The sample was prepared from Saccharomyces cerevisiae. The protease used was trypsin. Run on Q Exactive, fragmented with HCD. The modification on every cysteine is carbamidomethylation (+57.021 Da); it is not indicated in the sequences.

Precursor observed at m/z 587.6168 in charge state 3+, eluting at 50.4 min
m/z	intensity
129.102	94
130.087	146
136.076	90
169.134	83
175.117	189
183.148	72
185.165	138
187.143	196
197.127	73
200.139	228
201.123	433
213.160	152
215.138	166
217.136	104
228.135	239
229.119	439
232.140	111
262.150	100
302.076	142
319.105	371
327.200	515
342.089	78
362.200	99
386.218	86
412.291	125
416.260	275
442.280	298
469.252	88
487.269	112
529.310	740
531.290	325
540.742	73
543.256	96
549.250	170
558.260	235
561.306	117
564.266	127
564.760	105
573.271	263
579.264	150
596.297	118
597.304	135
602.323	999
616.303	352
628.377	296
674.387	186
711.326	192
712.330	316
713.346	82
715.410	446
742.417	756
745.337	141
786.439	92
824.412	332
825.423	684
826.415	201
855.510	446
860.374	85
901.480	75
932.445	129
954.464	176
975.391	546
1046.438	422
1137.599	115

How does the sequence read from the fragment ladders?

The neutral mass calculated from the precursor m/z 587.6168 and charge 3+ is 1759.829 Da.

y series, reading in from the C-terminus, initial value water plus a proton (19.018):
y1 175.117: +156.099 = R
y3 416.260: +241.143 = a mass that would fit L/I + Q
y4 531.290: +115.030 = D
y5 602.323: +71.033 = A
y6 715.410: +113.087 = L/I
y7 786.439: +71.029 = A
y8 901.480: +115.041 = D
MH+ exceeds the last y ion by 859.36, corresponding to a stretch of undetermined residues

Here is the b series, read from the N-terminus and starting from a proton (1.007):
b? 386.218: +385.211 = a stretch of undetermined residues
b? 487.269: +101.051 = T
b? 616.303: +129.034 = E
b? 745.337: +129.034 = E
b? 860.374: +115.037 = D
b? 975.391: +115.017 = D
b? 1046.438: +71.047 = A

So far the sequence reads [385.211 Da]TEEDDALAD[241.143 Da]R, with masses in place of the unread parts. I and L are not distinguished.

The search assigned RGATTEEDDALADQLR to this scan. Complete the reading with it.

RGAT weighs 385.207, for the gap of 385.211.
QL weighs 241.143, for the gap of 241.143.
Its calculated mass is 1759.834 Da, and the precursor gives 1759.829.

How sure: confident
Peak annotations: y1 at 175.117, y3 at 416.260, y4 at 531.290, y5 at 602.323, y6 at 715.410, y7 at 786.439, y8 at 901.480, y10^2 at 573.271, b4 at 386.218, b5 at 487.269, b6 at 616.303, b7 at 745.337, b8 at 860.374, b9 at 975.391, b10 at 1046.438, y10-18^2 at 564.266, y10-17^2 at 564.760, b5-18 at 469.252